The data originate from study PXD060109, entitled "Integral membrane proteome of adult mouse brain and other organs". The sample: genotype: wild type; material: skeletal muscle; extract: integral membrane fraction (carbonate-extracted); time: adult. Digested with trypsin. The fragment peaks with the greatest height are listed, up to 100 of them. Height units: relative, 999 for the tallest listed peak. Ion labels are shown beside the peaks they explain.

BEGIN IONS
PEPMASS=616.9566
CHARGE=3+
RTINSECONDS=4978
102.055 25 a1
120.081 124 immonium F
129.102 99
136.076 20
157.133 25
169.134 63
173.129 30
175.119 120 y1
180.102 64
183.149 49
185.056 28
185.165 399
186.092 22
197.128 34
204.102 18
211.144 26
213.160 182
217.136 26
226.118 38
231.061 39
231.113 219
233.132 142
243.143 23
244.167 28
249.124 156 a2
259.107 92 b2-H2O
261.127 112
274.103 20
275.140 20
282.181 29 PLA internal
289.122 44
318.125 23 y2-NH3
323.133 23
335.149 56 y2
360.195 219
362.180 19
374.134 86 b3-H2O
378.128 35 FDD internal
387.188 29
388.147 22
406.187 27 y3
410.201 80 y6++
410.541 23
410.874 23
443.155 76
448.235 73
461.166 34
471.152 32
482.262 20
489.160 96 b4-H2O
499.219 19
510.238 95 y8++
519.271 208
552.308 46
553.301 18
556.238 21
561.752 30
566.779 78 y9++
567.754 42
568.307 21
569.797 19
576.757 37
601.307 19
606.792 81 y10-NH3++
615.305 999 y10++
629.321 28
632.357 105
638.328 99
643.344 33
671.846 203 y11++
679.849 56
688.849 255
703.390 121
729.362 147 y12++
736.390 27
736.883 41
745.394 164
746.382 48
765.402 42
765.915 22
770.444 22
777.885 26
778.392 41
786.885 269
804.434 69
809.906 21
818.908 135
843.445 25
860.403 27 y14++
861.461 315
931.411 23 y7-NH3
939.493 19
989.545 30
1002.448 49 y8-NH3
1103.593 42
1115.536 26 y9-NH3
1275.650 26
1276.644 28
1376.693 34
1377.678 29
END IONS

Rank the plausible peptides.
EFDDLPLAEQREAC[+57.0215]R [0.99]

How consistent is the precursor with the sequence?
The error is +0.4 ppm, given a calculated m/z of 616.9563.

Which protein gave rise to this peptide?
Sarcoplasmic/endoplasmic reticulum calcium ATPase 1 (Atp2a1, Q8R429), residues 657 to 671.

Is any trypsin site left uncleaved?
Cleavage did not occur after R11; the total is 1.

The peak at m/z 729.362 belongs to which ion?
The ion y12++ accounts for m/z 729.362: the last 12 residues (DLPLAEQREACR), charge 2+.